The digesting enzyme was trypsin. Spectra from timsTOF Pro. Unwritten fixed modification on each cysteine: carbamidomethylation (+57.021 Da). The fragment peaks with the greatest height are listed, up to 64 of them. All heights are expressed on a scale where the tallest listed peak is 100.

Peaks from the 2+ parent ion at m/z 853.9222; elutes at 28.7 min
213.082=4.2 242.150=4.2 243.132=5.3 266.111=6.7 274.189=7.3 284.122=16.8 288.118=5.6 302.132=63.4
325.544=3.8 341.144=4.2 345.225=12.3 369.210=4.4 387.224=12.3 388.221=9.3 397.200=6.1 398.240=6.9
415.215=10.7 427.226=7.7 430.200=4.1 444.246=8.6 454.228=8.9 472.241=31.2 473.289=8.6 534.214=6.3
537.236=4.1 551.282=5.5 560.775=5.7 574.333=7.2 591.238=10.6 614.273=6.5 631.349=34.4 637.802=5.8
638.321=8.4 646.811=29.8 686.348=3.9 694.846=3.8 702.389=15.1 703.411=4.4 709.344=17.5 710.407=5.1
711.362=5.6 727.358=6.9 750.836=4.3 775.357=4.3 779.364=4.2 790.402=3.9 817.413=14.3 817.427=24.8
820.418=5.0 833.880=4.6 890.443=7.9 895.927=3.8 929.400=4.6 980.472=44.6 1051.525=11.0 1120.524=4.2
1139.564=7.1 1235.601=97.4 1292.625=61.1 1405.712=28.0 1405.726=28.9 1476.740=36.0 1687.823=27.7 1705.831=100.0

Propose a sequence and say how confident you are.
ETAIGPSAYDAGTQAVR
Confidence: 0.99

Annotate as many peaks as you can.
242.15 int. AIG; 274.19 y2; 284.12 b3-18; 302.13 b3; 345.23 y3; 387.22 a4; 415.22 b4; 444.25 a5; 454.23 b5-18; 472.24 b5; 473.29 y4; 551.28 b6-18; 560.78 y11-18^2; 574.33 y5; 631.35 y6; 637.80 y13-18^2; 638.32 b7-18; 646.81 y13^2; 694.85 y14-17^2; 702.39 y7; 709.34 b8-18; 727.36 b8; 817.41 y8; 890.44 b9; 980.47 y9; 1051.53 y10; 1120.52 y11-18; 1235.60 y12; 1292.63 y13; 1405.71 y14; 1476.74 y15

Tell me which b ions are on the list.
b3, b4, b5, b8 and b9.

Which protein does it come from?
Two-component response regulator (CCNA_02783, A0A0H3CD37), residues 433 to 449.

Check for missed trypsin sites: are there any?
Missed sites: 0.

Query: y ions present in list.
y2, y3, y4, y5, y6, y7, y8, y9, y10, y12, y13, y14 and y15.